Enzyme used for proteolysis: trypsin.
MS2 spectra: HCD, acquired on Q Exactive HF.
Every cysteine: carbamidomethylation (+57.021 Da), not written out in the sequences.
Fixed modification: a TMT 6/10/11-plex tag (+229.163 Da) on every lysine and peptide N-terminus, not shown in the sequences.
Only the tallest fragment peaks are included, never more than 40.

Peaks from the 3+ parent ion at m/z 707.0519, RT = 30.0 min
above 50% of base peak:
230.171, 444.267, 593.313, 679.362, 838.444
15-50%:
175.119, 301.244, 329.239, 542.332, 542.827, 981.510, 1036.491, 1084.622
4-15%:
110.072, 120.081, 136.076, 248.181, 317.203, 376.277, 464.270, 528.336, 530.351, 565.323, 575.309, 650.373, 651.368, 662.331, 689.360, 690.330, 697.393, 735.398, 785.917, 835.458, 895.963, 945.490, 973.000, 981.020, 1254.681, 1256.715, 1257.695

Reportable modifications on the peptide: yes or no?
None.

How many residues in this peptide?
Length: 14 residues.

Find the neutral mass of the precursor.
A neutral mass of 2118.134 Da follows from (m/z − 1.00728) × 3.

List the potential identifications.
VDPQGKPCETVFQR
Est. probability: 0.99
Competing matches: none

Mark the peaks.
- 175.119: y1
- 1036.491: y8
- 838.444: y12++
- 895.963: y13++
- 329.239: b1
- 444.267: b2
- 542.332: b6++
- 735.398: b9++
- 785.917: b10++
- 835.458: b11++
- 651.368: b4-H2O
- 301.244: a1
- 120.081: imm. F
- 230.171: tag ion

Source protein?
RNA pseudouridine synthase domain containing 2 (Rpusd2, D4ACD4), residues 365 to 378.

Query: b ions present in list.
b1, b2, b6, b9, b10 and b11.

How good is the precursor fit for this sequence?
The expected m/z is 707.0505, making the error +1.9 ppm.

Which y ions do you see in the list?
y1, y8, y12 and y13.